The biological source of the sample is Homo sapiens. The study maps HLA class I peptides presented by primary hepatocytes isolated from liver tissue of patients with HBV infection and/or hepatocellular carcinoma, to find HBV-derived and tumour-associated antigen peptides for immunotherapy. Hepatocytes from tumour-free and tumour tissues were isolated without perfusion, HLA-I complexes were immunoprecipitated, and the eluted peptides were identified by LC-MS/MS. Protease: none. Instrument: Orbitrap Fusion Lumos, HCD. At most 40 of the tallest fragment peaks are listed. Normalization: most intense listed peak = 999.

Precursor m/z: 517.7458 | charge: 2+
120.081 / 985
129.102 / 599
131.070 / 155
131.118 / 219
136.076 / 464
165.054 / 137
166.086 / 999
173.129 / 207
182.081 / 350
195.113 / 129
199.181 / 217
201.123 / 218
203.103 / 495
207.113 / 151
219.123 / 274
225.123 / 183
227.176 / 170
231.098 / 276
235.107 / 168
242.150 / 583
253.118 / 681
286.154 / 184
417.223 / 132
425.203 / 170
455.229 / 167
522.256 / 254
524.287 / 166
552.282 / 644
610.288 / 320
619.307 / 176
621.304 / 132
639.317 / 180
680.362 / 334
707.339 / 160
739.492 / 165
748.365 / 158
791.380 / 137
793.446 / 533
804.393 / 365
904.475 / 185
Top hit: TEPPPPYSF
Certainty: 99%
Mods: none; Molecular formula: C50H67N9O15; Calculated monoisotopic mass: 1033.4757 Da; Error: +1.3 ppm; Share of listed intensity explained: 54%; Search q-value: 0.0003; Protein: Transmembrane protein 92 (TMEM92, Q6UXU6); Location: 134-142; Organism: Homo sapiens; Residues whose order the peaks leave open: T1-E2
Ions assigned:
- y1, 166.09
- y2, 253.12
- y5, 610.29
- y6, 707.34
- y7, 804.39
- b2, 231.10
- b4, 425.20
- b5, 522.26
- b6, 619.31
- y2-H2O, 235.11
- a2, 203.10
- internal PP, 195.11
- internal PPPY, 455.23
- internal PPPPY, 552.28
- internal PPPPYS, 639.32
- immonium F, 120.08
- immonium Y, 136.08